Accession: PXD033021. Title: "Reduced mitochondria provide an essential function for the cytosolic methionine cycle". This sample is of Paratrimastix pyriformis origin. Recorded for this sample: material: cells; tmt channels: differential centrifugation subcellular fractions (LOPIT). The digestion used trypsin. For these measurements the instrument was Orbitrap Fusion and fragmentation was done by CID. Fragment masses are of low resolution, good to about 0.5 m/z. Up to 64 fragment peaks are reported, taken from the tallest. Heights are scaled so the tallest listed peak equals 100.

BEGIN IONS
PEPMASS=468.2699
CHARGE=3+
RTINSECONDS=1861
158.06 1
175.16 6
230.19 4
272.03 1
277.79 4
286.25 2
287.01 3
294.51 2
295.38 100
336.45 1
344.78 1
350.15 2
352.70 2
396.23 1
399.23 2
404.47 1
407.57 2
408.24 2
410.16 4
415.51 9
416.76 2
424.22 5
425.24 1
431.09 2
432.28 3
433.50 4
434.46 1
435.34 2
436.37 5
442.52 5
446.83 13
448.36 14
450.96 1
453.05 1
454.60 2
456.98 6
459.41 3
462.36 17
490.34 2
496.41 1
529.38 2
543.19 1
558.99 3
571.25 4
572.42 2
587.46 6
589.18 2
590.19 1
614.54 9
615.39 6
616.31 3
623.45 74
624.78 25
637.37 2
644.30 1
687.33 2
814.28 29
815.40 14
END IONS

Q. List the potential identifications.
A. (tmt)-GHFQDGK(tmt)R
Probability correct: 99%
Alternative assignments: n/a

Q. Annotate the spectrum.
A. 295.38 is y3(2+) | 814.28 is b5 | 462.36 is prec-18(3+) | 815.40 is b5 iso1 | 614.54 is b7(2+) | 175.16 is y1 | 424.22 is b2 | 436.37 is b6(2+) | 571.25 is b3 | 558.99 is y7(2+) | 287.01 is b1 | 490.34 is y6(2+) | 352.70 is y4(2+) | 350.15 is b4(2+) | 589.18 is y3 | 572.42 is b3 iso1 | 425.24 is b2 iso1

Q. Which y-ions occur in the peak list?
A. y1, y3, y4, y6 and y7.

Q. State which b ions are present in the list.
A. b1, b2, b3, b4, b5, b6 and b7.

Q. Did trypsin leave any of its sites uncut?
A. The sequence shows 1: after K7.

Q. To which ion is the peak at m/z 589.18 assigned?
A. The ion observed at m/z 589.18 is y3. It represents the last 3 residues (GKR), charge 1+.